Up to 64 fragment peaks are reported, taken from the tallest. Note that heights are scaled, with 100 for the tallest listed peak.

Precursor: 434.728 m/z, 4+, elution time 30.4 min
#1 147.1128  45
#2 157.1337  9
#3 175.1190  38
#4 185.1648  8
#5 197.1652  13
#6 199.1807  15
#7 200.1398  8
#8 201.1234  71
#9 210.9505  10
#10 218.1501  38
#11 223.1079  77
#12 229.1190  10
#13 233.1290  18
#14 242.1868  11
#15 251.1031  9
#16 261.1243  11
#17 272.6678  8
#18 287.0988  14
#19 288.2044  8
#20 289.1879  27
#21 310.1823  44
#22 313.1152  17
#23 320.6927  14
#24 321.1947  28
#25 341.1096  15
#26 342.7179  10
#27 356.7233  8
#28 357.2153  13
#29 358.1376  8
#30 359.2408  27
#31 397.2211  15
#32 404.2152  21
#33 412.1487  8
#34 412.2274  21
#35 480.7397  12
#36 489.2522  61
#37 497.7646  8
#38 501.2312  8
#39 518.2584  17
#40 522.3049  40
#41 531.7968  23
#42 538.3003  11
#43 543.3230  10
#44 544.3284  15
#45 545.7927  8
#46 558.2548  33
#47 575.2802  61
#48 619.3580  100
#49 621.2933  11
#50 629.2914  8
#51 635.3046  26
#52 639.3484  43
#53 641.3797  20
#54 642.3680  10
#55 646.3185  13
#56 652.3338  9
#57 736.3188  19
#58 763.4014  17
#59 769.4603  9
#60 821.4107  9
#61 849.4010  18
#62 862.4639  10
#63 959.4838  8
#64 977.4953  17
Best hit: KIDYDKVDIAGNDAAK
Confidence: 0.99
Also possible: none
Share of listed intensity explained: 41% | Cleavages seen: 13 of 15 | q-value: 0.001 | Precursor neutral mass: 1734.883 Da
Assignments:
y1 147.1128
y2 218.1501
y3 289.1879
y4 404.2152
y5 518.2584
y6 575.2802
y7 646.3185
b2 242.1868
b3 357.2153
b5 635.3046
b6 763.4014
b7 862.4639
b8 977.4953
b8++ 489.2522
b9++ 545.7927
y2-H2O 200.1398
y2-NH3 201.1234
y5-NH3 501.2312
y6-NH3 558.2548
y7-NH3 629.2914
b8-H2O 959.4838
b8-NH3++ 480.7397
internal GND 287.0988
internal AGND 358.1376

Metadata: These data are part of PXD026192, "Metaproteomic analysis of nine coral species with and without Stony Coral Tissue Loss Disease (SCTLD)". Recorded for this sample: organism: Pseudodiploria clivosa; material: coral nubbin (tissue with skeleton). The peptides come from proteins digested with trypsin. The spectra were recorded on Orbitrap Fusion Lumos.